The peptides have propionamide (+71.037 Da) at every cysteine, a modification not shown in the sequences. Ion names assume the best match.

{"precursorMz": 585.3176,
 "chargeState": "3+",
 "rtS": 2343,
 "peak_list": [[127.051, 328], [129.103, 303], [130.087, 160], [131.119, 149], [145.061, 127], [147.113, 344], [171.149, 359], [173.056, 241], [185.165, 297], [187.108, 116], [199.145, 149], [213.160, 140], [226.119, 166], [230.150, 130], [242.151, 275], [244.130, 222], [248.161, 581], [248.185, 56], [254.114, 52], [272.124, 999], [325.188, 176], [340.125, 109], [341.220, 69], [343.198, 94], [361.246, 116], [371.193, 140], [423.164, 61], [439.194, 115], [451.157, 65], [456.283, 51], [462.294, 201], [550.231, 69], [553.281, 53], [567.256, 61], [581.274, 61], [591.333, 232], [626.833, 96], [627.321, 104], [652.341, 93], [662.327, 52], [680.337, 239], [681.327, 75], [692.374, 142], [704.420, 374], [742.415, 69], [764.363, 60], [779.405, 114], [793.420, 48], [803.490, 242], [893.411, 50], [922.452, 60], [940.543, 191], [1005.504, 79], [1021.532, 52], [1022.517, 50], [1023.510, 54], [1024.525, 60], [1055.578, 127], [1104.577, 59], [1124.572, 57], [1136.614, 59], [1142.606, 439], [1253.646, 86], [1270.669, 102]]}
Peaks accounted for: 129.103 is y1-H2O; 130.087 is y1-NH3; 145.061 is a2; 147.113 is y1; 171.149 is internal VV-CO; 173.056 is b2; 185.165 is internal VL-CO; 199.145 is internal VV; 213.160 is internal VL; 230.150 is y2-H2O; 242.151 is internal LQ; 244.130 is a3; 248.161 is y2; 254.114 is b3-H2O; 272.124 is b3; 340.125 is internal SDH; 341.220 is internal VLQ; 343.198 is a4; 361.246 is y3; 371.193 is b4; 439.194 is internal SDHV; 462.294 is y4; 591.333 is y5; 626.833 is y11-H2O²⁺; 627.321 is y11-NH3²⁺; 692.374 is y12²⁺; 704.420 is y6; 803.490 is y7; 940.543 is y8; 1055.578 is y9; 1142.606 is y10; 1253.646 is y11-NH3; 1270.669 is y11
Rank 1: GDVVLQSDHVIETLTK
Confidence: firm, 99%
Modified residues: none | Molecular formula: C76H128N20O27 | Monoisotopic mass: 1752.9258 Da | Mass error: +3.0 ppm | Share of listed intensity explained: 73% | Bonds covered: 14 of 15 | From protein: Unconventional myosin-Ic (MYO1C, O00159) | Position in protein: 990-1005 | Protein's organism: Homo sapiens | Neutral mass: 1752.931 Da | Order not shown by the fragments: G1-D2

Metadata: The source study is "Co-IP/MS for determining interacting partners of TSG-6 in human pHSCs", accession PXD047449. Sample species: Homo sapiens. Recorded for this sample: material: primary hepatic stellate cells; treatment: vehicle (PBS); time: 2 h; extract: anti-His tag co-immunoprecipitation. For digestion, trypsin was used. The spectra come from Orbitrap Fusion, and fragmentation was by HCD.